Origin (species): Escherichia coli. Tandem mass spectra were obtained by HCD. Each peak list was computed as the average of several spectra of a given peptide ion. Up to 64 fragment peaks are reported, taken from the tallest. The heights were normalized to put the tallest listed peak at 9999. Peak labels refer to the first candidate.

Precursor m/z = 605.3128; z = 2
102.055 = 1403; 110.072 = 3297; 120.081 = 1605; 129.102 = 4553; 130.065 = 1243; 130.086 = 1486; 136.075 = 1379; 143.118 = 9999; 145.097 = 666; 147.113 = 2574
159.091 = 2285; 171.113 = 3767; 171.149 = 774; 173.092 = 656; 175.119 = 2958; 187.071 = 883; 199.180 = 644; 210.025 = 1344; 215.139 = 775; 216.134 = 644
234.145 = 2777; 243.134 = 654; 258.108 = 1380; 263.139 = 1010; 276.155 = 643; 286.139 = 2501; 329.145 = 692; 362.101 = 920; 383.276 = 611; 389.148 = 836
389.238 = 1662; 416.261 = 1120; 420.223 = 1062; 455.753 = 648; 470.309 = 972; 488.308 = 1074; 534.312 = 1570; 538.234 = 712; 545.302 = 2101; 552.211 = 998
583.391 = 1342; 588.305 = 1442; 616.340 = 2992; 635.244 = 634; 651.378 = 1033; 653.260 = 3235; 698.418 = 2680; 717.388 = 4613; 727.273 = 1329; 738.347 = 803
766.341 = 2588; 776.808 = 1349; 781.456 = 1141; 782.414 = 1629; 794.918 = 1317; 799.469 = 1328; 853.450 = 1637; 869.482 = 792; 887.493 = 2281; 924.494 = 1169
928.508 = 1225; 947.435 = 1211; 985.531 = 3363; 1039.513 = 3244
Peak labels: y1 +K (147.113); y2 +E (276.155); y3 +L (389.238); y4 +V (488.308); y5 +Y (651.378); y6 +M (782.414); y7 +A (853.450); y8 +A (924.494); y9 +D (1039.513); b2 +AV (171.113); b3 +D (286.139); y1-H2O (129.102); y1-NH3 (130.086); a2 (143.118); DAA internal (258.108); DAAM internal (389.148); imm(E) (102.055); imm(Y) (136.075)
Leading candidate: AVDAAMYVLEK
Estimated probability: 0.99
Alternative assignments: -
PTMs: none; Chemical formula: C54H88N12O17S; Calculated monoisotopic mass: 1208.6111 Da; Explained intensity: 38%; Cleavages seen: 9 of 10